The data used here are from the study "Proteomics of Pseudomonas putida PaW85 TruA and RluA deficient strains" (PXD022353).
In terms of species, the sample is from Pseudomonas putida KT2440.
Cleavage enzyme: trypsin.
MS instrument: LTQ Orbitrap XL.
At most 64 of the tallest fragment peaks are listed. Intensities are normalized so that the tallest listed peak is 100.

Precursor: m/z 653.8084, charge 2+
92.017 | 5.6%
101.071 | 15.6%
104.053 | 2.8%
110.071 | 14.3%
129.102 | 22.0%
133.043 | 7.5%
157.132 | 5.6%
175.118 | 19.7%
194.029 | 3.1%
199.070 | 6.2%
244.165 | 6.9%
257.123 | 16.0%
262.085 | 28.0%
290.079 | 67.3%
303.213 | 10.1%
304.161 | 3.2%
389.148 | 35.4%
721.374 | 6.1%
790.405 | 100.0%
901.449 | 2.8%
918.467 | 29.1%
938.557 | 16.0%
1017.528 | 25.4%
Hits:
1) C[Carbamidomethyl]EVQPLFEER, 0.99
Formula: C56H87N15O19S
Calculated mass: 1305.6023 Da
Explained intensity: 74%
Cleavages seen: 5 of 9
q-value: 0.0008
Protein's organism: Pseudomonas putida
Measured neutral mass: 1305.602 Da
Fragment matches: y6 (790.405), b2 (290.079), b3 (389.148), y7 (918.467), a2 (262.085), y8 (1017.528), y1 (175.118), immonium Q (101.071), a1 (133.043), y2 (304.161)